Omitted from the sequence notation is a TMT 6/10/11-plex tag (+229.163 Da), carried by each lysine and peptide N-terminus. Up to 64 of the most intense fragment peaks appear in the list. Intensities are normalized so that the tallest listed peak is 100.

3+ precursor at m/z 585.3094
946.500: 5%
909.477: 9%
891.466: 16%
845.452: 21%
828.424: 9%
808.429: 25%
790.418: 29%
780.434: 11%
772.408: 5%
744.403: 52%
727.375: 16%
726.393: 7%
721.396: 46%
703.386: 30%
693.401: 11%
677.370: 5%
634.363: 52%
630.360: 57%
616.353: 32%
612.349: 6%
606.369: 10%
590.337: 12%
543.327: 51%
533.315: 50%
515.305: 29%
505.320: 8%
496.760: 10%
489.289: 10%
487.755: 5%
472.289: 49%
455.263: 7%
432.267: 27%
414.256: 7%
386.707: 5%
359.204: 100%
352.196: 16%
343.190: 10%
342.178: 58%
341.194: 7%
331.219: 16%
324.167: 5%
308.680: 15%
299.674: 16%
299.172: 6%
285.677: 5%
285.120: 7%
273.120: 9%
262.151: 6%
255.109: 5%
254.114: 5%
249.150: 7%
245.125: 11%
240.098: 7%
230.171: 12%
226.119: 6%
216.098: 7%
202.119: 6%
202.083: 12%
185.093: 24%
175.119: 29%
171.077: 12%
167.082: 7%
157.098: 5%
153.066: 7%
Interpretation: TTTTSSTTNSALPSR, probability 99%
PTMs: only the fixed ones
Elemental formula: C68[13C]4H125N20[15N]O29
Error: +0.4 ppm
Share of listed intensity explained: 84%
Bond coverage: 14 of 14
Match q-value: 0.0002
Protein's organism: Drosophila melanogaster
Precursor neutral mass: 1752.906 Da
Marked peaks:
m/z 157.098: internal PS-CO
m/z 167.082: internal PS-H2O
m/z 175.119: y1
m/z 185.093: internal PS
m/z 202.083: internal NS
m/z 216.098: internal TN
m/z 230.171: whole tag
m/z 245.125: y2-NH3
m/z 255.109: internal NSA-H2O
m/z 262.151: y2
m/z 273.120: internal NSA
m/z 331.219: b1
m/z 341.194: y3-H2O
m/z 342.178: y3-NH3
m/z 359.204: y3
m/z 414.256: b2-H2O
m/z 432.267: b2
m/z 455.263: y4-NH3
m/z 472.289: y4
m/z 505.320: a3
m/z 515.305: b3-H2O
m/z 533.315: b3
m/z 543.327: y5
m/z 606.369: a4
m/z 612.349: y6-H2O
m/z 616.353: b4-H2O
m/z 630.360: y6
m/z 634.363: b4
m/z 693.401: a5
m/z 703.386: b5-H2O
m/z 721.396: b5
m/z 726.393: y7-H2O
m/z 727.375: y7-NH3
m/z 744.403: y7
m/z 780.434: a6
m/z 790.418: b6-H2O
m/z 808.429: b6
m/z 828.424: y8-NH3
m/z 845.452: y8
m/z 891.466: b7-H2O
m/z 909.477: b7
m/z 946.500: y9

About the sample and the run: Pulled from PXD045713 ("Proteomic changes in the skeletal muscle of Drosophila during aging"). The sample was taken from Drosophila melanogaster. The sample: run type: fraction series; strain: w1118; material: thorax (skeletal muscle), male; mixed conditions: age 1 week and 8 weeks; fraction: 9. Proteins were cut into peptides with trypsin. Instrument used: Orbitrap Fusion. Fragmentation used: HCD.